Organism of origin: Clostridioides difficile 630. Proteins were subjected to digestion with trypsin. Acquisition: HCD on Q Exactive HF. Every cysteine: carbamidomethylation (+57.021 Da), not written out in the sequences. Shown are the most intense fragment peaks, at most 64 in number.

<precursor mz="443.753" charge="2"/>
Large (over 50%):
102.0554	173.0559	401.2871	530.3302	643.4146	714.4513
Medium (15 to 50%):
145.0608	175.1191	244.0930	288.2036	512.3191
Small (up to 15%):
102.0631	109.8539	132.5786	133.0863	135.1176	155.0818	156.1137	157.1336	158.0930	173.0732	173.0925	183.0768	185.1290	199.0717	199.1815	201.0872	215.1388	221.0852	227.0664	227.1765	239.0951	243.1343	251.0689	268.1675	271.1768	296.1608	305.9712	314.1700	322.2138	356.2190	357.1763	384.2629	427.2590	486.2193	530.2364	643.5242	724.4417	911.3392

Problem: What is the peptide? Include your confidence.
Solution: QDLEIIR (98%)

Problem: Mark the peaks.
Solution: 102.0554 imm. E, 158.0930 y1-NH3, 175.1191 y1, 199.1815 int II-CO, 215.1388 int LE-CO, 227.0664 b2-NH3, 227.1765 int II, 243.1343 int LE, 244.0930 b2, 271.1768 y2-NH3, 288.2036 y2, 322.2138 y5^2, 356.2190 int LEI, 357.1763 b3, 384.2629 y3-NH3, 401.2871 y3, 486.2193 b4, 512.3191 y4-H2O, 530.3302 y4, 643.4146 y5

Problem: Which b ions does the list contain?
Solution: b2, b3 and b4.

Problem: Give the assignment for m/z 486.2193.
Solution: Identity of m/z 486.2193: b4 - the first 4 residues (QDLE), charge 1+.

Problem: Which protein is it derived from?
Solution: Uncharacterized protein (KRM00_001138, A0AAN5VKF4), residues 290 to 296.